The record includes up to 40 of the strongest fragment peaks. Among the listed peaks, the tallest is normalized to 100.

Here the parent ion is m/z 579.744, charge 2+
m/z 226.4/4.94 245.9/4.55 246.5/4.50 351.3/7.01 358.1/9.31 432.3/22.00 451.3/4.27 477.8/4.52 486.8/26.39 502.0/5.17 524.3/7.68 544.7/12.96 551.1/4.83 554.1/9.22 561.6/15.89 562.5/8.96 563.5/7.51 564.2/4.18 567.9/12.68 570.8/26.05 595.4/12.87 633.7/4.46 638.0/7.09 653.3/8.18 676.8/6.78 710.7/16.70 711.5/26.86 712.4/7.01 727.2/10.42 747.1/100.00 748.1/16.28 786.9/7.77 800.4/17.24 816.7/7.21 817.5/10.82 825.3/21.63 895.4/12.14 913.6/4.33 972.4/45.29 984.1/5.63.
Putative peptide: GEFDDYWAR 0.99
Calculated mass: 1157.4778 Da | Explained intensity: 34% | Backbone bonds with an ion: 5 of 8 | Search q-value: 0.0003 | Precursor neutral mass: 1157.473 Da
Identified fragments:
m/z 432.3: y3+
m/z 595.4: y4+
m/z 825.3: y6+
m/z 972.4: y7+
m/z 486.8: y7++
m/z 564.2: b5+
m/z 727.2: b6+
m/z 913.6: b7+
m/z 477.8: y7-H2O++
m/z 895.4: b7-H2O+
m/z 570.8: prec-H2O++

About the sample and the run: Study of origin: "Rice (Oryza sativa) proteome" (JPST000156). The sample material stems from Oryza sativa. Experimental condition: material: undifferentiated cultured cells; extract: tryptic digest; fraction: IEF fraction 1. For digestion, trypsin was used. The instrument was LTQ Orbitrap. Fragment masses are of low resolution, good to about 0.5 m/z.